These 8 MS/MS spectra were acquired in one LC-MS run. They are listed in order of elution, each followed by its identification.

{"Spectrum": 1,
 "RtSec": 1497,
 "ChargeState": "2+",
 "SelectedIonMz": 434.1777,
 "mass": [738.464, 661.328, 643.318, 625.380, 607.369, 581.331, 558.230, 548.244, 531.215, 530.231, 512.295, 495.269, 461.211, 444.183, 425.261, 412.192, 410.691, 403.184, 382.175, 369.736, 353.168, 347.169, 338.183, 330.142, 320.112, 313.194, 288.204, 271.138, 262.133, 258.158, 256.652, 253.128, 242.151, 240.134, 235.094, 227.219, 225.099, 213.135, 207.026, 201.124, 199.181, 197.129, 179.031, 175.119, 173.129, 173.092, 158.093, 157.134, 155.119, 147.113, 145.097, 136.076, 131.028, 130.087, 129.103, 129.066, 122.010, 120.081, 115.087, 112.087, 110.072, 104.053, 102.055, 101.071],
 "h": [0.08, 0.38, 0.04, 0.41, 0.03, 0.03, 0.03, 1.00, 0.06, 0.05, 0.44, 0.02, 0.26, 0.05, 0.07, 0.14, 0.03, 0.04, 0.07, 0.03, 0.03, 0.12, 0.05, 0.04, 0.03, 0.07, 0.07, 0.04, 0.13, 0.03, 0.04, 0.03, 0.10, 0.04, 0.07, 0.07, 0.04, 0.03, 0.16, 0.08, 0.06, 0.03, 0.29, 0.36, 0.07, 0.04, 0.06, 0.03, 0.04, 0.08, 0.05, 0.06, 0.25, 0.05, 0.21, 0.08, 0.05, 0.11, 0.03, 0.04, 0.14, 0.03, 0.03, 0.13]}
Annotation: 175.12 (y1 +R) | 347.17 (y3 +GD) | 461.21 (y4 +N) | 548.24 (y5 +S) | 661.33 (y6 +L) | 207.03 (b2 +GC[+45.9877]) | 320.11 (b3 +L) | 158.09 (y1-NH3) | 330.14 (y3-NH3) | 444.18 (y4-NH3) | 530.23 (y5-H2O) | 531.22 (y5-NH3) | 643.32 (y6-H2O) | 179.03 (a2) | 173.13 (internal LS-CO) | 201.12 (internal LS) | 112.09 (immonium R-NH3)
Sequences that fit:
1. GC[+45.9877]LSNGDR	probable, 90%
Measured neutral mass: 866.341 Da

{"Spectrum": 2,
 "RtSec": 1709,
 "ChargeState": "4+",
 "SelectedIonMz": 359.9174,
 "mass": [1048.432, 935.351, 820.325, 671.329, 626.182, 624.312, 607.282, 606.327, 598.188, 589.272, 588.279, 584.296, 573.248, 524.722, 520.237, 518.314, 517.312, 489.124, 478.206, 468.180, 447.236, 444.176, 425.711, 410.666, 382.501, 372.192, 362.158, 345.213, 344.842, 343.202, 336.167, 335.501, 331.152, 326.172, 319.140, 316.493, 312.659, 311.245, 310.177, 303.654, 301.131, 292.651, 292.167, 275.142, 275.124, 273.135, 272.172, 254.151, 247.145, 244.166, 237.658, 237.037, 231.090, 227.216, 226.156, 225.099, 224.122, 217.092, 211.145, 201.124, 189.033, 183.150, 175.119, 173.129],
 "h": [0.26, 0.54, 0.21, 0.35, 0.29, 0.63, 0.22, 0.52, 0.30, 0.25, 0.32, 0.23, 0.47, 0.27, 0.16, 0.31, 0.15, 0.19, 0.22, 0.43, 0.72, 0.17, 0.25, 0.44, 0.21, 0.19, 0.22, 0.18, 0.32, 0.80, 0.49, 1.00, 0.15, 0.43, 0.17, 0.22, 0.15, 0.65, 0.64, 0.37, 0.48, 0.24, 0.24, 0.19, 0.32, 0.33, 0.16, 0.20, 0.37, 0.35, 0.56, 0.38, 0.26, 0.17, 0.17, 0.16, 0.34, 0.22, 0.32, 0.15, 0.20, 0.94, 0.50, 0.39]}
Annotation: 310.18 (y2 +YK) | 447.24 (y3 +H) | 224.12 (y3++) | 584.30 (y4 +H) | 292.65 (y4++) | 671.33 (y5 +S) | 336.17 (y5++) | 820.33 (y6 +C[+45.9877]) | 410.67 (y6++) | 935.35 (y7 +D) | 468.18 (y7++) | 1048.43 (y8 +L) | 524.72 (y8++) | 573.25 (y9++ +P) | 382.50 (y9+++) | 292.17 (b2 +YK) | 275.14 (b2-NH3) | 372.19 (b3-NH3) | 326.17 (internal PLD) | 362.16 (internal SHH) | 489.12 (internal DC[+45.9877]SH)
Sequences that fit:
1. YKPLDC[+45.9877]SHHYK	probable, 90%
Measured neutral mass: 1435.640 Da

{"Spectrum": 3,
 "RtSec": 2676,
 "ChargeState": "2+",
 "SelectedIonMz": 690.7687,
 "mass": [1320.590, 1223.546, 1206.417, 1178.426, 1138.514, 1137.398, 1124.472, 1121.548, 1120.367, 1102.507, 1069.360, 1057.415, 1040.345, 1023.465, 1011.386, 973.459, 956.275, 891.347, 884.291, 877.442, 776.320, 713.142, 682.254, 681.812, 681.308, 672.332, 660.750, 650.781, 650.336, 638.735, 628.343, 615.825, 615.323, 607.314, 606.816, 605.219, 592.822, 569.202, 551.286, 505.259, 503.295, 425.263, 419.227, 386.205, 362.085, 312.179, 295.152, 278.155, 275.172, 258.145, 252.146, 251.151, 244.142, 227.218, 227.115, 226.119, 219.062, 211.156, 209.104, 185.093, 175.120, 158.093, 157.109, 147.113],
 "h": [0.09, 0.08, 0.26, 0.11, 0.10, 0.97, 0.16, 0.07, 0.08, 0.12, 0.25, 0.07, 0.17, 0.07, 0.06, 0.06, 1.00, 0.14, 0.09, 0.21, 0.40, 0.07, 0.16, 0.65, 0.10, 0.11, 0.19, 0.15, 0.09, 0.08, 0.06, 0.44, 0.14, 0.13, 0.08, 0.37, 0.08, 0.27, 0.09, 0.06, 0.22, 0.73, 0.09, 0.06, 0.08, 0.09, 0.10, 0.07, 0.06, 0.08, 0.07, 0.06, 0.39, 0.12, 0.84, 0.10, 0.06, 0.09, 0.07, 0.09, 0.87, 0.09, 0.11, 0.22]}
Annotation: 175.12 (y1 +R) | 312.18 (y2 +H) | 425.26 (y3 +L) | 776.32 (y6 +C[+45.9877]SD) | 891.35 (y7 +D) | 1040.35 (y8 +C[+45.9877]) | 1137.40 (y9 +P) | 569.20 (y9++) | 244.14 (b2 +SR) | 605.22 (b5 +PC[+45.9877]D) | 956.28 (b8 +C[+45.9877]SD) | 1069.36 (b9 +L) | 1206.42 (b10 +H) | 157.11 (y1-H2O) | 158.09 (y1-NH3) | 295.15 (y2-NH3) | 1120.37 (y9-NH3) | 638.74 (y10-NH3++) | 227.12 (b2-NH3) | 1178.43 (a10) | 682.25 (precursor-NH3++) | 251.15 (internal LH) | 362.09 (internal PC[+45.9877]D) | 713.14 (internal PC[+45.9877]DC[+45.9877]SD)
Sequences that fit:
1. SRPC[+45.9877]DC[+45.9877]SDLHR	probable, 90%
Measured neutral mass: 1379.523 Da

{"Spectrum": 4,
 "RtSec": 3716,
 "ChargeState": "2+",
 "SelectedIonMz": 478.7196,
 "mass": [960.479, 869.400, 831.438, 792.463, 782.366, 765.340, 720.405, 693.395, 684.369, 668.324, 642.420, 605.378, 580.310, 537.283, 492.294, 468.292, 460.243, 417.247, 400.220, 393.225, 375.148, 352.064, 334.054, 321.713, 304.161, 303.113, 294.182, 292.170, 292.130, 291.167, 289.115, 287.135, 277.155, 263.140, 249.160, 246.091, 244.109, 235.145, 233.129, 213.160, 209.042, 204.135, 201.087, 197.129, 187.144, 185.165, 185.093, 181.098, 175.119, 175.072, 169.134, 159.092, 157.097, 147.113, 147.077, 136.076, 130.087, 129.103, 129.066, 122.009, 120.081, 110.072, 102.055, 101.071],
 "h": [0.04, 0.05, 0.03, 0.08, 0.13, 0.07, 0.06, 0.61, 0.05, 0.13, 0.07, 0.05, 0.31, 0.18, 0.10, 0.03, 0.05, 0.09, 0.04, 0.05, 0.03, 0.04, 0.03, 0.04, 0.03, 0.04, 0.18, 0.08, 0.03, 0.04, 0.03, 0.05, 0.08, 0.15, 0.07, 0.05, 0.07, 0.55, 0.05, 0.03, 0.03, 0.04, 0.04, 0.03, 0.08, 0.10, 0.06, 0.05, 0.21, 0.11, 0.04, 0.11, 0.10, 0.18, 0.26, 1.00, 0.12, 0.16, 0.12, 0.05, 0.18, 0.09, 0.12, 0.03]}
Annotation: 175.12 (y1 +R) | 393.23 (y3 +FA) | 492.29 (y4 +V) | 605.38 (y5 +I) | 720.41 (y6 +D) | 352.06 (b3 +C[+45.9877]SD) | 334.05 (b3-H2O) | 122.01 (a1) | 209.04 (a2) | 120.08 (immonium F)
Sequences that fit:
1. C[+45.9877]SDIVFAR	probable, 90%
Measured neutral mass: 955.425 Da
Another precursor seems to contribute: SPYQEFTDHLAK, charge 3, m/z 479.23; its peaks: 147.11 (y1) | 185.09 (b2) | 468.29 (y4) | 684.37 (y6) | 831.44 (y7) | 960.48 (y8)

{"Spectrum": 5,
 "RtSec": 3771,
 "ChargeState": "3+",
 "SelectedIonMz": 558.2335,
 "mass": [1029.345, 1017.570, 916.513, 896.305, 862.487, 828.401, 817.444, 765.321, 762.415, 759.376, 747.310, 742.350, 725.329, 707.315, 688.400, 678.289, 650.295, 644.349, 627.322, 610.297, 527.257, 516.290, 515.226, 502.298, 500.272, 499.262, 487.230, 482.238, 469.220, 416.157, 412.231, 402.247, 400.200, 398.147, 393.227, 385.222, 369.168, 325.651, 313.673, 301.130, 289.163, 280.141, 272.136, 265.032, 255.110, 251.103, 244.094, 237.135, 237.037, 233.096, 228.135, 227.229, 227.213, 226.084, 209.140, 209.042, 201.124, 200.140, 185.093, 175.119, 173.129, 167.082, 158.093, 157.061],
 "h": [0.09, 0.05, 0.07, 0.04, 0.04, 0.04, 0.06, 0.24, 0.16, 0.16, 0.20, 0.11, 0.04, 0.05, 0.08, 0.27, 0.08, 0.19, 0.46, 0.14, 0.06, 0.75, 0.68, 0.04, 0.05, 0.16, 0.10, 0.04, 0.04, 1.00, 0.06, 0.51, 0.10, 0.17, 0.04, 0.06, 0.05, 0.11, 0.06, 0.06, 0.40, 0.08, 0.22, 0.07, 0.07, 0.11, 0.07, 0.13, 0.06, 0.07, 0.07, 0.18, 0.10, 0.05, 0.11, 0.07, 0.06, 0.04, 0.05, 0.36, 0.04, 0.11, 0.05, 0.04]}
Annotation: 175.12 (y1 +R) | 289.16 (y2 +N) | 402.25 (y3 +L) | 516.29 (y4 +N) | 644.35 (y5 +Q) | 759.38 (y6 +D) | 416.16 (b3 +DYH) | 515.23 (b4 +V) | 678.29 (b5 +Y) | 765.32 (b6 +S) | 1029.35 (b8 +C[+45.9877]D) | 158.09 (y1-NH3) | 272.14 (y2-NH3) | 385.22 (y3-NH3) | 499.26 (y4-NH3) | 627.32 (y5-NH3) | 742.35 (y6-NH3) | 398.15 (b3-H2O) | 747.31 (b6-H2O) | 896.31 (b7-H2O) | 251.10 (a2) | 487.23 (a4) | 650.30 (a5) | 200.14 (internal NL-CO) | 209.04 (internal SC[+45.9877]-CO) | 209.14 (internal HV-CO) | 228.14 (internal NL) | 237.04 (internal SC[+45.9877]) | 237.14 (internal HV) | 244.09 (internal DQ) | 265.03 (internal C[+45.9877]D) | 301.13 (internal YH) | 400.20 (internal YHV)
Sequences that fit:
1. DYHVYSC[+45.9877]DQNLNR	probable, 90%
Measured neutral mass: 1671.679 Da

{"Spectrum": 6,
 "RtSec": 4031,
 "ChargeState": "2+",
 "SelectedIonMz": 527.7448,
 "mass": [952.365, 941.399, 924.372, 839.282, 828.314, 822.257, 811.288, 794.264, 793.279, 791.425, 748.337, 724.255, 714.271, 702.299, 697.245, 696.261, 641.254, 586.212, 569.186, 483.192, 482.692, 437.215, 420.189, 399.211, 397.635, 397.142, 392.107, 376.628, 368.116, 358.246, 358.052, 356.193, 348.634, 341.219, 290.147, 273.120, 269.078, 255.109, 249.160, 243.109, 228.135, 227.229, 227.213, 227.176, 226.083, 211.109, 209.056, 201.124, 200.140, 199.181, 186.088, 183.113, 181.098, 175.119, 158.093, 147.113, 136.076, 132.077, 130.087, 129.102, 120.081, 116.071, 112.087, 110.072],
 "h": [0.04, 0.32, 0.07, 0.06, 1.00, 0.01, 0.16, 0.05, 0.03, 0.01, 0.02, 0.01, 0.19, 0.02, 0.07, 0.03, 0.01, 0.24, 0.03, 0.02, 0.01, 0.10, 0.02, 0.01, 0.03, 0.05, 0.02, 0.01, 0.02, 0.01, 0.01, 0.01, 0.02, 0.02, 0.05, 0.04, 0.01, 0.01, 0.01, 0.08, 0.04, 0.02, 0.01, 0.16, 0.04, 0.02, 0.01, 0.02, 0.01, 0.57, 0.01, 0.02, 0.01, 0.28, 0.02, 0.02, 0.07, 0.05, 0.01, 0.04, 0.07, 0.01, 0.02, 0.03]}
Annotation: 175.12 (y1 +R) | 290.15 (y2 +D) | 437.22 (y3 +F) | 586.21 (y4 +C[+45.9877]) | 714.27 (y5 +Q) | 828.31 (y6 +N) | 941.40 (y7 +L) | 227.18 (b2 +IL) | 341.22 (b3 +N) | 158.09 (y1-NH3) | 273.12 (y2-NH3) | 420.19 (y3-NH3) | 569.19 (y4-NH3) | 696.26 (y5-H2O) | 697.25 (y5-NH3) | 348.63 (y5-H2O++) | 811.29 (y6-NH3) | 924.37 (y7-NH3) | 199.18 (a2) | 200.14 (internal LN-CO) | 228.14 (internal LN) | 243.11 (internal NQ) | 356.19 (internal LNQ) | 392.11 (internal NQC[+45.9877]) | 112.09 (immonium R-NH3) | 120.08 (immonium F)
Sequences that fit:
1. ILNQC[+45.9877]FDR	probable, 90%
Measured neutral mass: 1053.475 Da

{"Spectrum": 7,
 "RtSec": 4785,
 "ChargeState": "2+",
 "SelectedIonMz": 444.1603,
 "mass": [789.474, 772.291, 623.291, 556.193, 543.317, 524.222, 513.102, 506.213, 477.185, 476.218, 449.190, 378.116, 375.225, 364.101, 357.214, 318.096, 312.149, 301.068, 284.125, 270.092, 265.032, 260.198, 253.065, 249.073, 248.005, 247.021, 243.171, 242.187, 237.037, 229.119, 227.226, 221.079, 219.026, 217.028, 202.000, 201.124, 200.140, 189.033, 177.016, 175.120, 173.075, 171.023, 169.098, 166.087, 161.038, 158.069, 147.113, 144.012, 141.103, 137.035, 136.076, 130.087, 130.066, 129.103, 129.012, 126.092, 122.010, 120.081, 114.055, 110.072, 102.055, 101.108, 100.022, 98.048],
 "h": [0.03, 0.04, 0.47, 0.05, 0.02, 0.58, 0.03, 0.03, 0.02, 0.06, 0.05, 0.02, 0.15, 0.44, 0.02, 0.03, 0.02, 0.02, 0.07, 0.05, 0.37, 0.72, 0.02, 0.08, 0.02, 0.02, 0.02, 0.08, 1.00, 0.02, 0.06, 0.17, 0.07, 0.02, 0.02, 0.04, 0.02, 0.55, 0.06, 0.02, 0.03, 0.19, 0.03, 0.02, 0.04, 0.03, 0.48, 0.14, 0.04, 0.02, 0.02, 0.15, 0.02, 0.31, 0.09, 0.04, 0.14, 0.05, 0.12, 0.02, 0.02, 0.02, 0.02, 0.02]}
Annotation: 147.11 (y1 +K) | 260.20 (y2 +L) | 375.23 (y3 +D) | 524.22 (y4 +C[+45.9877]) | 623.29 (y5 +V) | 312.15 (y5++) | 772.29 (y6 +C[+45.9877]) | 265.03 (b2 +DC[+45.9877]) | 364.10 (b3 +V) | 513.10 (b4 +C[+45.9877]) | 129.10 (y1-H2O) | 130.09 (y1-NH3) | 242.19 (y2-H2O) | 243.17 (y2-NH3) | 357.21 (y3-H2O) | 506.21 (y4-H2O) | 247.02 (b2-H2O) | 237.04 (a2) | 201.12 (internal DL-CO) | 221.08 (internal C[+45.9877]V-CO) | 229.12 (internal DL) | 249.07 (internal C[+45.9877]V) | 378.12 (internal C[+45.9877]DL) | 477.19 (internal VC[+45.9877]DL) | 101.11 (immonium K)
Sequences that fit:
1. DC[+45.9877]VC[+45.9877]DLK	probable, 90%
Measured neutral mass: 886.306 Da

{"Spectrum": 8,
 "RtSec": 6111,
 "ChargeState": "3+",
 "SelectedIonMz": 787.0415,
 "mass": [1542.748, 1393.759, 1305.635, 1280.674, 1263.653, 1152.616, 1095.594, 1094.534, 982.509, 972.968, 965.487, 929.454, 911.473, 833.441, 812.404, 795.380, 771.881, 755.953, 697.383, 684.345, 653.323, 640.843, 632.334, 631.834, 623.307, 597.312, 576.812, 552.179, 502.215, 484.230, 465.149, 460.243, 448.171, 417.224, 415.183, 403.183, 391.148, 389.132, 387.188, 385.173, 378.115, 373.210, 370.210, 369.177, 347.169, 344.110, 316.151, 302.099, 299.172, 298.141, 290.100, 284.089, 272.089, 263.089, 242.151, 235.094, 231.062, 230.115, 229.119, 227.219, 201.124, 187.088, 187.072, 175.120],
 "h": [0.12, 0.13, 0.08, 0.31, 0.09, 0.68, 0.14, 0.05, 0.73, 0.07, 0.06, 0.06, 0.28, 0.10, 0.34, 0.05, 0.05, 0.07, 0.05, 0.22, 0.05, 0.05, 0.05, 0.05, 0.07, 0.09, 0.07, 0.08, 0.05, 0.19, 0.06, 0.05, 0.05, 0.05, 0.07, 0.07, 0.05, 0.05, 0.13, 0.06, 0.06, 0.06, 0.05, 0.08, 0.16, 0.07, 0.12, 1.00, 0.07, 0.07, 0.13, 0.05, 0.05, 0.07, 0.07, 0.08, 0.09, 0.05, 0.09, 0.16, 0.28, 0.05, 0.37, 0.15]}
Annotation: 175.12 (y1 +R) | 347.17 (y3 +GD) | 484.23 (y4 +H) | 597.31 (y5 +L) | 684.35 (y6 +S) | 812.40 (y7 +Q) | 911.47 (y8 +V) | 982.51 (y9 +A) | 1095.59 (y10 +I) | 1152.62 (y11 +G) | 576.81 (y11++) | 1280.67 (y12 +Q) | 640.84 (y12++) | 1393.76 (y13 +L) | 697.38 (y13++) | 1542.75 (y14 +C[+45.9877]) | 771.88 (y14++) | 929.45 (y17++ +SDL) | 972.97 (y18++ +S) | 187.07 (b2 +AD) | 302.10 (b3 +D) | 415.18 (b4 +L) | 502.22 (b5 +S) | 795.38 (y7-NH3) | 965.49 (y9-NH3) | 1263.65 (y12-NH3) | 631.83 (y12-H2O++) | 632.33 (y12-NH3++) | 284.09 (b3-H2O) | 387.19 (a4) | 201.12 (internal LS) | 229.12 (internal DL) | 231.06 (internal DD) | 235.09 (internal LC[+45.9877]-CO) | 242.15 (internal LQ) | 263.09 (internal LC[+45.9877]) | 272.09 (internal SSD-H2O) | 290.10 (internal SSD) | 298.14 (internal DLS-H2O) | 299.17 (internal LQG) | 316.15 (internal DLS) | 370.21 (internal QGIA) | 378.12 (internal DLC[+45.9877]) | 391.15 (internal C[+45.9877]LQ) | 403.18 (internal DLSS) | 448.17 (internal C[+45.9877]LQG) | 465.15 (internal SDLC[+45.9877])
Sequences that fit:
1. ADDLSSDLC[+45.9877]LQGIAVQSLHGDR	probable, 90%
Measured neutral mass: 2358.103 Da

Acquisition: The sample originates from Danio rerio. Protease: trypsin. Fragmentation used: HCD.